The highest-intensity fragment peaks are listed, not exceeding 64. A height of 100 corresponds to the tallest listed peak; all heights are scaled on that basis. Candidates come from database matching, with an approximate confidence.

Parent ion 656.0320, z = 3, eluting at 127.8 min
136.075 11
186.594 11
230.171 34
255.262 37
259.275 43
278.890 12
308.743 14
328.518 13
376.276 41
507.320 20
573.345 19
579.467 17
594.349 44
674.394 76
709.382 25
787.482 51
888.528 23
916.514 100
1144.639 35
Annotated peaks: b6 (916.514); b4 (674.394); b5 (787.482); y3 (594.349); y1 (376.276); b8 (1144.639); tag ion (230.171); y4 (709.382); a6 (888.528); y2 (507.320); b3 (573.345)
Top hit: [+229.1629]-TLQ[+0.9840]TLEIDLDSMK[+229.1629]
Confidence: 95%
Could also be: none close
Modified residues: a TMT 6/10/11-plex tag on the N-terminus, deamidation on Q3 and a TMT 6/10/11-plex tag on K13; Elemental formula: C80[13C]8H150N16[15N]2O29S; Theoretical neutral mass: 1965.0746 Da; Cleavages seen: 9 of 12; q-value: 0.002; Protein: Keratin, type I cytoskeletal 18 (Krt18, P05784); Protein positions: 295-307; Taxon: Mus musculus; Observed mass: 1965.074 Da; Stretches of unproven order: T1-Q3, I7-D8

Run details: Sample source (organism): Mus musculus. Organoids lysed in NTEN buffer with protease/phosphatase inhibitors; immunoprecipitation with MED1, MED12, ARID1A or IgG on Protein A/G Dynabeads; TMT isobaric labelling; MS2 acquisition on Orbitrap Exploris 480. Experimental condition: material: small intestinal organoids. The protease used was trypsin. The mass spectrometer used for acquisition was Orbitrap Exploris 480.